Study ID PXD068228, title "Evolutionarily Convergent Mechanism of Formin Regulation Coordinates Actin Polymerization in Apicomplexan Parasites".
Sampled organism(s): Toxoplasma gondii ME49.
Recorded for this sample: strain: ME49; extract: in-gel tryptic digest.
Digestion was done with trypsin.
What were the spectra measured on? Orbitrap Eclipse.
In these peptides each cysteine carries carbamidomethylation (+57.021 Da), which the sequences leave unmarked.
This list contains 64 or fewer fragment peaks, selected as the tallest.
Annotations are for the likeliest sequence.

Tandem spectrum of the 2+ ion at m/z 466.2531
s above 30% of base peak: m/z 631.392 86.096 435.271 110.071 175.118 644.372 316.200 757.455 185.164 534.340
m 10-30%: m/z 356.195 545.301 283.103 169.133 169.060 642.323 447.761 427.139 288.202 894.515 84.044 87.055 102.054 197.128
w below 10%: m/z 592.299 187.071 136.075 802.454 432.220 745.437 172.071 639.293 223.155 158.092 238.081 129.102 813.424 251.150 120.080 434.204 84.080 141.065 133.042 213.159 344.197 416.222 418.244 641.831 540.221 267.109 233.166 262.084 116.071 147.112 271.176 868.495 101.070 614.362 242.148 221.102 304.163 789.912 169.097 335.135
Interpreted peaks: y1 (175.118) | y2 (288.202) | y3 (435.271) | y4 (534.340) | y5 (631.392) | y5 2+ (316.200) | y6 (745.437) | y7 (802.454) | b2 (187.071) | y1-NH3 (158.092) | y2-NH3 (271.176) | y3-NH3 (418.244) | y5-NH3 (614.362) | b2-H2O (169.060) | b3-H2O (283.103) | a1 (102.054) | PV-CO internal (169.133) | GN internal (172.071) | PV internal (197.128) | PVF internal (344.197) | imm. E-H2O (84.044) | imm. L/I (86.096) | imm. N (87.055) | imm. F (120.080)
Putative IDs:
* EGNPVFLR, 99%
Modified residues: none; Calculated mass: 930.4923 Da; Backbone bonds with an ion: 7 of 7; Protein match: aconitate hydratase (TGME49_226730, A0A125YJV5); Precursor neutral mass: 930.492 Da
Another precursor seems to contribute: LVCEHLVIQER, charge 3, m/z 465.92; its peaks: b2 (213.159) | y2 (304.163) | y3 (432.220) | y4 (545.301) | b5 (639.293) | y5 (644.372) | y6 (757.455) | y7 (894.515)